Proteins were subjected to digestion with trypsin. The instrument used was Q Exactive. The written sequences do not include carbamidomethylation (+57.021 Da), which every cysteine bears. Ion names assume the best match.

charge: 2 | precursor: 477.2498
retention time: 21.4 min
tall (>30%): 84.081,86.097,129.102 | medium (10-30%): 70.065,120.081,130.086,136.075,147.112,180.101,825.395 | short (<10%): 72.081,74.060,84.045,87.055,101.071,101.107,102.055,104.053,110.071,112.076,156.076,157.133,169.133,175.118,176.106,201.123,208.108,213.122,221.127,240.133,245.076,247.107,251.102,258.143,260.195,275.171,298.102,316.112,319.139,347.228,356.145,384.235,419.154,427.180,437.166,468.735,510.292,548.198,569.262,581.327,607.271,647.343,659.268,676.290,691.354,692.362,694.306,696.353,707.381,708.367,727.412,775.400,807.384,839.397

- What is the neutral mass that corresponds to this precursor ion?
  That works out to 952.485 Da: (m/z − 1.00728) × 2.

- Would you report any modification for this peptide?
  The answer is no.

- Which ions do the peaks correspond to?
  84.045 immonium E-H2O
84.081 immonium K-NH3
86.097 immonium L/I
101.107 a1
102.055 immonium E
129.102 y1-H2O
130.086 y1-NH3
136.075 immonium Y
147.112 y1
240.133 b2-H2O
258.143 b2
260.195 y2
298.102 int EDA-H2O
316.112 int EDA
347.228 y3
356.145 b3-NH3
427.180 b4-NH3
437.166 int DAYS
468.735 p-NH3++
510.292 y4
581.327 y5
607.271 b5
676.290 b6-H2O
694.306 b6
696.353 y6
807.384 b7
825.395 y7

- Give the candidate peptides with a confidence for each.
  - KEDAYSLK - 0.99

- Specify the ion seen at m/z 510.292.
  The peak at m/z 510.292 comes from y4, that is, the last 4 residues (YSLK), charge 1+.

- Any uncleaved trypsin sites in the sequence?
  1 left uncut: after K1.

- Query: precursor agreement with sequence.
  Referenced to the computed m/z of 477.2506, the error is -1.6 ppm.

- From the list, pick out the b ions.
  b2, b5, b6 and b7.